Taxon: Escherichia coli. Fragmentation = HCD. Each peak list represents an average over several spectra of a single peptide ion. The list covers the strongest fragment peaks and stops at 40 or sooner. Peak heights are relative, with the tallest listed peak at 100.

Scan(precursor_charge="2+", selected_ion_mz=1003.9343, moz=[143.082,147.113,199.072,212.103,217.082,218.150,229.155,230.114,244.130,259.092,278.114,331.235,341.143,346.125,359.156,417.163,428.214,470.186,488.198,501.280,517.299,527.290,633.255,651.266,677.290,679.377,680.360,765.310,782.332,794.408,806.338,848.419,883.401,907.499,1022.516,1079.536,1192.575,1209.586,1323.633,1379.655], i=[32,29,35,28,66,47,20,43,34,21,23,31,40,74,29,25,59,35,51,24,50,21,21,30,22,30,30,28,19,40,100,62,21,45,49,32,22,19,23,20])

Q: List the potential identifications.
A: AASDEY[Trioxidation]NWDLNYGEIAK [high]

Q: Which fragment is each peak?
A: y1 +K (147.113), y2 +A (218.150), y3 +I (331.235), y5 +GE (517.299), y6 +Y (680.360), y7 +N (794.408), y9 +DL (1022.516), b2 +AA (143.082), b3 +S (230.114), b3-H2O (212.103)

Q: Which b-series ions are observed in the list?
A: b2 and b3.

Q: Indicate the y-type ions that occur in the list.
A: y1, y2, y3, y5, y6, y7 and y9.

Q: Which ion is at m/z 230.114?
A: m/z 230.114 is due to b3, that is, the first 3 residues (AAS), charge 1+.